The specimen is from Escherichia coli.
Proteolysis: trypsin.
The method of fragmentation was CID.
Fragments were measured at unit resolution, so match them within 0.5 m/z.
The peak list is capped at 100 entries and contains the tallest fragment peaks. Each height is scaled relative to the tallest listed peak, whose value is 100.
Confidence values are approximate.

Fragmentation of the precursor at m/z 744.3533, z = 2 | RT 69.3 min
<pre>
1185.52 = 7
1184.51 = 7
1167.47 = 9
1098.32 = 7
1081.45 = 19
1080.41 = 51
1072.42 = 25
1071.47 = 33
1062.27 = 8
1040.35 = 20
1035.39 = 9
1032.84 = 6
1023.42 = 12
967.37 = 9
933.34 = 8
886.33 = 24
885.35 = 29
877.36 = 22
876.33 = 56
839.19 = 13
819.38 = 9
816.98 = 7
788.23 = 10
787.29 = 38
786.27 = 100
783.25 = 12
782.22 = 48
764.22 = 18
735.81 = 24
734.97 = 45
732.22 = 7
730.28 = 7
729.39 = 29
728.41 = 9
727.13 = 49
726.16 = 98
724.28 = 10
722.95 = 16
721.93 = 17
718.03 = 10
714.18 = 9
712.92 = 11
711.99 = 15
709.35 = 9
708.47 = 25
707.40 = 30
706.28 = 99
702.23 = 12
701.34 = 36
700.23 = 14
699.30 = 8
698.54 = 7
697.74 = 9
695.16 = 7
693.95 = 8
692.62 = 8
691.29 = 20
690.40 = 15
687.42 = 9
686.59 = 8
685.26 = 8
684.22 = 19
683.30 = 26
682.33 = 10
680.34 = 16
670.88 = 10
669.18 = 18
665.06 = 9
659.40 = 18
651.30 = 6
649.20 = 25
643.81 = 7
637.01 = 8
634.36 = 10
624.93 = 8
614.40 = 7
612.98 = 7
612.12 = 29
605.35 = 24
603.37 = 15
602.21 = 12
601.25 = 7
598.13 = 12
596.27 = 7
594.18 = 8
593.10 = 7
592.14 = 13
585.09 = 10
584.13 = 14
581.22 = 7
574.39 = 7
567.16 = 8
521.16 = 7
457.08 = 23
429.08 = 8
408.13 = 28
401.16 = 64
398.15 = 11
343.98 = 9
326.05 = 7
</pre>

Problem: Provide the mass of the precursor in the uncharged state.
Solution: 1486.692 Da, found by subtracting 1.00728 from the m/z and multiplying the difference by 2.

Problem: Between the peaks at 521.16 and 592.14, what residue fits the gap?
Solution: The interval measures 70.98 and matches alanine (A), residue mass 71.04.

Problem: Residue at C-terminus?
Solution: K, lysine.

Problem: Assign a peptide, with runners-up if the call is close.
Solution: DYEGFGIGGAISSSK [very high]

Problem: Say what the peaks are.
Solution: 408.13 is y4 or b3; 521.16 is y5; 584.13 is a5; 592.14 is y6; 594.18 is b5-H2O; 605.35 is y13++; 612.12 is b5; 612.98 is b5 isotope; 649.20 is y7; 669.18 is b6; 706.28 is y8; 707.40 is y8 isotope; 734.97 is prec-H2O++; 764.22 is b7-H2O; 782.22 is b7; 783.25 is b7 isotope; 819.38 is y9; 839.19 is b8; 876.33 is y10; 877.36 is y10 isotope; 967.37 is b10; 1023.42 is y11; 1080.41 is y12 or b11; 1167.47 is b12

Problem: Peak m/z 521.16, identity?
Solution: m/z 521.16 is labelled y5, which refers to the last 5 residues (ISSSK), charge 1+.

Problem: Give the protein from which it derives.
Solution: Outer membrane porin C (ompC, P06996), residues 208 to 222.

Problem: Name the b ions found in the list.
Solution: b5, b6, b7, b8, b10 and b12.